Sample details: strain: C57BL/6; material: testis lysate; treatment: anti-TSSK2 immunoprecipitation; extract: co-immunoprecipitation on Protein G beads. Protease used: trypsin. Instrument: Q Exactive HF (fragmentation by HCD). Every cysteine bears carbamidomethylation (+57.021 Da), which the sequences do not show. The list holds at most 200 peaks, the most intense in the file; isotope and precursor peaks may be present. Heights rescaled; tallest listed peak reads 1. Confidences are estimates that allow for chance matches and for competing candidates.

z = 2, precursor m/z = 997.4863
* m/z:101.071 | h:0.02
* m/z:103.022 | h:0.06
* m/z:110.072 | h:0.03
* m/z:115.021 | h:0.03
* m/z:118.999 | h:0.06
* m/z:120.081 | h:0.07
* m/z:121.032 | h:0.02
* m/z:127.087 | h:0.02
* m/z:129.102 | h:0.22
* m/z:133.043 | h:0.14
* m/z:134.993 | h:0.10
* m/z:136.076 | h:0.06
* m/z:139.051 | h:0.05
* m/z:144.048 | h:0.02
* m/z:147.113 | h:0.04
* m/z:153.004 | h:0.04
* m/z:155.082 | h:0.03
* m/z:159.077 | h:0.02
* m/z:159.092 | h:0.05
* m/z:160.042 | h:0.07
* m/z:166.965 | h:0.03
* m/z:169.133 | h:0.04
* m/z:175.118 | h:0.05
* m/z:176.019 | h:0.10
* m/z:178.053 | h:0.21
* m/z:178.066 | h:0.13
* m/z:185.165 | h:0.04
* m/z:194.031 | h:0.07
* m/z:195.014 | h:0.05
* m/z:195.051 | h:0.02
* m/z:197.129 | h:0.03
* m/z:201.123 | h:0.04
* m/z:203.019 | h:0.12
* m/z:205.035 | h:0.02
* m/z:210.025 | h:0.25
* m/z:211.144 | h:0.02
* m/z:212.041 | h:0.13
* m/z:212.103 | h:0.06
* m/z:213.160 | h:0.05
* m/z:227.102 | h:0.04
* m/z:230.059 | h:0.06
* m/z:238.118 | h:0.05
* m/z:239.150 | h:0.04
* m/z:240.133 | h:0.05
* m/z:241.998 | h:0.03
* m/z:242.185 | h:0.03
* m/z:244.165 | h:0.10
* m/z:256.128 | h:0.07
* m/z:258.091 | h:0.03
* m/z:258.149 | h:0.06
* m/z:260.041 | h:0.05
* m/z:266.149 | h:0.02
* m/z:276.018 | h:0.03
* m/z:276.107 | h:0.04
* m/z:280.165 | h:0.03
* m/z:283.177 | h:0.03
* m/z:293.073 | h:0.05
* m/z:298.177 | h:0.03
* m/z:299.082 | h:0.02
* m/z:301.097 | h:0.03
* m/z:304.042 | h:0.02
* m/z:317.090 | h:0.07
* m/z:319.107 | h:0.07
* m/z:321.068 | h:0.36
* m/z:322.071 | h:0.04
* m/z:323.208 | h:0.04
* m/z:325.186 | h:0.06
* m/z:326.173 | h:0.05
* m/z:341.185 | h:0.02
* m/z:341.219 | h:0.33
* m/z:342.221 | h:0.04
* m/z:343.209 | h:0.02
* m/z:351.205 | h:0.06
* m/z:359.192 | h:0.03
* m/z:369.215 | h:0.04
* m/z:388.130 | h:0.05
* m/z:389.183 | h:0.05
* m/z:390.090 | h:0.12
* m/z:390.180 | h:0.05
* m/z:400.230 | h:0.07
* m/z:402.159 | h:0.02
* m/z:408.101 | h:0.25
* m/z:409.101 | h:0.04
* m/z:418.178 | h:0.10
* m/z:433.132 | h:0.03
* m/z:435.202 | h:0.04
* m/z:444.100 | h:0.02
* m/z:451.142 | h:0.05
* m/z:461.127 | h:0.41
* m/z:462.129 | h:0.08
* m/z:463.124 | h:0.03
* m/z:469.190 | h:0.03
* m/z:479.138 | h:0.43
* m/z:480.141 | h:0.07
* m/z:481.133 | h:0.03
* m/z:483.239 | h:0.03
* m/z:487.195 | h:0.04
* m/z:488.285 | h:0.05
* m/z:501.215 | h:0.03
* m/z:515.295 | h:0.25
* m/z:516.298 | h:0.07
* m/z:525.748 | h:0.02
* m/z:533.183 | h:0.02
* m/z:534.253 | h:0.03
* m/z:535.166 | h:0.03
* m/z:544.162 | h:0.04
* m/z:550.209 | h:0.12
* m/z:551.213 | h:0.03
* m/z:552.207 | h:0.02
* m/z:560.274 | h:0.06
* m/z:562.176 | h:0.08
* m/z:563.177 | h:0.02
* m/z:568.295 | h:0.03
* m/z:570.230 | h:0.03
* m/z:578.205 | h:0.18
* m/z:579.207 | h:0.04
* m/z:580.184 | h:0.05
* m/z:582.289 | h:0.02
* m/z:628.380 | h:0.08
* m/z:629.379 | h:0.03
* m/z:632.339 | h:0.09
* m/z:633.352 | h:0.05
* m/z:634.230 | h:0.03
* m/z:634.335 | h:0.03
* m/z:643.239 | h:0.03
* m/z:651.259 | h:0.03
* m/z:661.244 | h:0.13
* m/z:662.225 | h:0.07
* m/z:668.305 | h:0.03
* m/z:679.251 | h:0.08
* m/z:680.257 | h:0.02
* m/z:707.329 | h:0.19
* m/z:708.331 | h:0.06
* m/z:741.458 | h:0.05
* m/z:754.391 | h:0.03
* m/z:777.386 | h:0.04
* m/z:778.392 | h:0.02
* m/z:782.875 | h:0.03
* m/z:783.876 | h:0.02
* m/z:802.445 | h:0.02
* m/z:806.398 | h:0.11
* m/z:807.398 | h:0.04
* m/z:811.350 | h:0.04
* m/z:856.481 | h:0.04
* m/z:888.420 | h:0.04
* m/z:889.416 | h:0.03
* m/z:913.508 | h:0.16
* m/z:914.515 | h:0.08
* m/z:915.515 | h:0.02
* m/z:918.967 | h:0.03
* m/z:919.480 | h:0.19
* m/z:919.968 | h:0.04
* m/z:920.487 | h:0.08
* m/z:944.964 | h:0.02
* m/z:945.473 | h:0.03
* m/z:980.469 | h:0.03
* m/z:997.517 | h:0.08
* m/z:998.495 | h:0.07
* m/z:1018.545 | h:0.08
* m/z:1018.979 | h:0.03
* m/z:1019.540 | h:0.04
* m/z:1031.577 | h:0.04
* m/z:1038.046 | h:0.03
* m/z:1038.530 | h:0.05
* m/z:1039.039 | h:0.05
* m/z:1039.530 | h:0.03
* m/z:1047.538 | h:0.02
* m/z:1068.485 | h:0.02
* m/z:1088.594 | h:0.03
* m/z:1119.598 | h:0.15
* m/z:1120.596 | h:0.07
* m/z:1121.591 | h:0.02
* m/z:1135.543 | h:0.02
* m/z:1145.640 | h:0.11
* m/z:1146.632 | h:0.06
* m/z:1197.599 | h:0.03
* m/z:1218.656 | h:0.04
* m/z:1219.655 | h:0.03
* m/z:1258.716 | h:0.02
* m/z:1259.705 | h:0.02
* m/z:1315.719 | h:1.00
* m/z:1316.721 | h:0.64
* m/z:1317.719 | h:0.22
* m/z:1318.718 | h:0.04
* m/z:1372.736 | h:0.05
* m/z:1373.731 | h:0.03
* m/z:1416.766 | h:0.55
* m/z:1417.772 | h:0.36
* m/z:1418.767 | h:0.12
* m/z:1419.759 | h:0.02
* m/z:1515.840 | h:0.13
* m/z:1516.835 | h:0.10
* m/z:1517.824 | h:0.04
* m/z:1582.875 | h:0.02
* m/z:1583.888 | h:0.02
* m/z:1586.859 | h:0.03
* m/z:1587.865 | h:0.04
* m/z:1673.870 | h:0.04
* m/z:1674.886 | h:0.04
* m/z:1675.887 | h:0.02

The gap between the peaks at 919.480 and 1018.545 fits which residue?
gap=99.065; residue=valine (V); residue mass=99.068

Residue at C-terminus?
R = arginine.

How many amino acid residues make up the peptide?
A total of 18 residues.

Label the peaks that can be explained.
120.081 immonium F, 127.087 internal GP-CO, 133.043 a1, 155.082 internal GP, 159.077 internal SA, 169.133 internal PV-CO, 175.118 y1, 185.165 internal VL-CO, 197.129 internal PV, 201.123 internal VT, 213.160 internal VL, 280.165 internal VTP-H2O, 293.073 a2, 298.177 internal VTP, 301.097 internal CSA-H2O, 319.107 internal CSA, 321.068 b2, 322.071 b2 13C, 343.209 y3, 359.192 internal SAVT, 369.215 internal AVTP, 390.090 b3-H2O, 400.230 y4, 408.101 b3, 409.101 b3 13C, 418.178 internal CSAV, 451.142 a4, 461.127 b4-H2O, 462.129 b4-H2O 13C, 479.138 b4, 480.141 b4 13C, 550.209 a5, 551.213 a5 13C, 578.205 b5, 579.207 b5 13C, 651.259 a6, 661.244 b6-H2O, 679.251 b6, 680.257 b6 13C, 707.329 y6, 708.331 y6 13C, 806.398 y7, 807.398 y7 13C, 919.480 y8, 920.487 y8 13C, 1018.545 y9, 1019.540 y9 13C, 1119.598 y10, 1120.596 y10 13C, 1121.591 y10 13C2, 1218.656 y11, 1219.655 y11 13C, 1315.719 y12, 1316.721 y12 13C, 1317.719 y12 13C2, 1318.718 y12 13C3, 1416.766 y13, 1417.772 y13 13C, 1418.767 y13 13C2, 1419.759 y13 13C3, 1515.840 y14, 1516.835 y14 13C, 1586.859 y15, 1587.865 y15 13C

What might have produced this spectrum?
CCSAVTPVTVLVFCGPAR
ID confidence: very strong, 99%